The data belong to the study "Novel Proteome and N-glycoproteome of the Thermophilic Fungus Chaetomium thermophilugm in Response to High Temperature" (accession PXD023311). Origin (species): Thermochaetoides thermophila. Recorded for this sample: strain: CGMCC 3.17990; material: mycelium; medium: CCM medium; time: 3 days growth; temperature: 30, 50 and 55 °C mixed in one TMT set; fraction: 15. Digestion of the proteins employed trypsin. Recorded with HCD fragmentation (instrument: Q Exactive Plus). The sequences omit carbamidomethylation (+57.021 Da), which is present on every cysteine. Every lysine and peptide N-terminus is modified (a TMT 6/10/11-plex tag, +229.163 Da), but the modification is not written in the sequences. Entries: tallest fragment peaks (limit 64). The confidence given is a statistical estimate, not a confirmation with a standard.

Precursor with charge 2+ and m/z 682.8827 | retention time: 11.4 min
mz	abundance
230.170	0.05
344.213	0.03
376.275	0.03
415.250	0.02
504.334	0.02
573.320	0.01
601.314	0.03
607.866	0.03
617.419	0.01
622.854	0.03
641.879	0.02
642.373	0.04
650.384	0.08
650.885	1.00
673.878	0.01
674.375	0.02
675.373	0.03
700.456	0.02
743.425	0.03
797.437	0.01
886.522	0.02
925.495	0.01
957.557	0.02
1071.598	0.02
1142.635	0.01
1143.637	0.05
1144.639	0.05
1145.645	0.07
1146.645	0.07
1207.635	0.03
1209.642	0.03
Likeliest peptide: NAGEM[+15.9949]IQK (prob. 0.90)
Chemical formula: C52[13C]8H103N13[15N]2O18S | Monoisotopic mass: 1363.7535 Da | Mass error: -2.0 ppm | Cleavages seen: 6 of 7 | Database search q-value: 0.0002 | Residues whose order the peaks leave open: G3-E4
Peak annotations: {"230.17": "whole tag", "344.21": "b1", "376.28": "y1", "415.25": "b2", "504.33": "y2", "573.32": "a4", "601.31": "b4", "617.42": "y3", "650.89": "p-CH4SO 2+", "673.88": "p-H2O 2+", "674.38": "p-NH3 2+", "700.46": "y4-CH4SO", "797.44": "b6-CH4SO", "886.52": "y6-CH4SO", "925.50": "b7-CH4SO", "957.56": "y7-CH4SO"}